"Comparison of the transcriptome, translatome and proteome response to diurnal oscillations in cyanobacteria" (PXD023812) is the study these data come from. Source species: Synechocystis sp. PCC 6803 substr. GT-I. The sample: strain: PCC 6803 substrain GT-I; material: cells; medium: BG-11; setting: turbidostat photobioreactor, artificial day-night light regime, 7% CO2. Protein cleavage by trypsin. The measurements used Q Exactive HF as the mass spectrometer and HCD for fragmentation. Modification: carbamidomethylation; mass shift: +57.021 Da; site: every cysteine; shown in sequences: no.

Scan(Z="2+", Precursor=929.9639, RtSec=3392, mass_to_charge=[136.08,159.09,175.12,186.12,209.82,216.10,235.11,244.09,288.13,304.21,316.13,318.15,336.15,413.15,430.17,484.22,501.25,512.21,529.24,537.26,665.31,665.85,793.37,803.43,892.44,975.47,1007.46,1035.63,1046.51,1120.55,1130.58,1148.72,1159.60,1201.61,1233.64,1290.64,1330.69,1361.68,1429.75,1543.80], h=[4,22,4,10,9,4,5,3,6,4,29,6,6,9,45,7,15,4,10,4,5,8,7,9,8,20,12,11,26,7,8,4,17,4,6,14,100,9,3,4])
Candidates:
1) WENVPLLDVQQMCVK [0.99]
Modifications: only the fixed ones | Calculated mass: 1857.9117 Da | Precursor error: +0.8 ppm | From protein: chorismate mutase (aroH, Q55869) | Protein's organism: Synechocystis sp. | Measured neutral mass: 1857.913 Da
Fragment annotation:
m/z 537.26: y4+
m/z 665.31: y5+ +Q
m/z 793.37: y6+ +Q
m/z 892.44: y7+ +V
m/z 1007.46: y8+ +D
m/z 1120.55: y9+ +L
m/z 1233.64: y10+ +L
m/z 1330.69: y11+ +P
m/z 665.85: y11++
m/z 1429.75: y12+ +V
m/z 1543.80: y13+ +N
m/z 316.13: b2+ +WE
m/z 430.17: b3+ +N
m/z 529.24: b4+ +V
m/z 413.15: b3-NH3+
m/z 512.21: b4-NH3+
m/z 288.13: a2+
m/z 501.25: a4+
m/z 244.09: int. EN
m/z 159.09: immonium W
Likely co-fragmented peptide: YATYAMLAGDASILDER, charge 2, m/z 930.44; its peaks: y1+ 175.12, b2+ 235.11, b3+ 336.15, y7+ 803.43, y9+ 975.47, y10+ 1046.51, y11+ 1159.60, y12+ 1290.64, y13+ 1361.68